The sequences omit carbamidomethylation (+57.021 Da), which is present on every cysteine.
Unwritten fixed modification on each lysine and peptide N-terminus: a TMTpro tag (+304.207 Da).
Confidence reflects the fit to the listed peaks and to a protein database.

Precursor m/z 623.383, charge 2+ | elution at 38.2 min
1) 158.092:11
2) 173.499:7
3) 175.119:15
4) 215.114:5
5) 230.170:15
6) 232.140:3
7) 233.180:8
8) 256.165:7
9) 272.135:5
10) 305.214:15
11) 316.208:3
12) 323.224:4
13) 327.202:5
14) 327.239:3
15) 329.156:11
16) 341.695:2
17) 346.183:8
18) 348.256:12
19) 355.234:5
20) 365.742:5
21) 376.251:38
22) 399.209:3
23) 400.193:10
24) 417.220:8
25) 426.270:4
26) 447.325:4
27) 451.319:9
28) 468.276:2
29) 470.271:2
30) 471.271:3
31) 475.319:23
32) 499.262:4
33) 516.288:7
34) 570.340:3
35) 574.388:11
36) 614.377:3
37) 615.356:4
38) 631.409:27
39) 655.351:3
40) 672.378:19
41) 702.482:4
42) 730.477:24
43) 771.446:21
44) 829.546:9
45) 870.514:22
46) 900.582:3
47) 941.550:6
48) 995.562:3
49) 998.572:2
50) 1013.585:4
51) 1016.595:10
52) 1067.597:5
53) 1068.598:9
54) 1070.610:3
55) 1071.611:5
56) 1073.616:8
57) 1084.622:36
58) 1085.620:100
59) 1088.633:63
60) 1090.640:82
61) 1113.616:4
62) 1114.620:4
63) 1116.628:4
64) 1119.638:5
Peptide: AVVGVVAGGGR, 99%
Molecular formula: C48[13C]7H97N15[15N]2O15 | Calculated monoisotopic mass: 1244.7526 Da | Bond coverage: 9 of 10 | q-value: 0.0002 | Order not fixed by the main ion series: none
Peak labels:
m/z 376.251: b1
m/z 631.409: b4
m/z 730.477: b5
m/z 475.319: b2
m/z 870.514: y10
m/z 771.446: y9
m/z 672.378: y8
m/z 175.119: y1
m/z 305.214: tag ion
m/z 348.256: a1
m/z 574.388: b3
m/z 329.156: y4-17
m/z 158.092: y1-17
m/z 400.193: y5-17
m/z 829.546: b6
m/z 346.183: y4
m/z 417.220: y5
m/z 256.165: internal-VVG
m/z 516.288: y6
m/z 272.135: y3-17
m/z 215.114: y2-17
m/z 327.202: internal-GVVA
m/z 355.234: internal-VVGV
m/z 499.262: y6-17
m/z 447.325: a2
m/z 702.482: a5
m/z 615.356: y7
m/z 232.140: y2
m/z 655.351: y8-17
m/z 900.582: b7
m/z 614.377: p-18(2+)

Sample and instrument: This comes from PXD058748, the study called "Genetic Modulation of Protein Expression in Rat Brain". The sample was obtained from Rattus norvegicus. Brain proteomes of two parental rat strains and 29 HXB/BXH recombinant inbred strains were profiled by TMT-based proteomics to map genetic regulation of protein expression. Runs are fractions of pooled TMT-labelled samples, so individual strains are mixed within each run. Sample conditions: material: whole brain. Digestion enzyme: trypsin. Spectra from Orbitrap Fusion, fragmentation method HCD.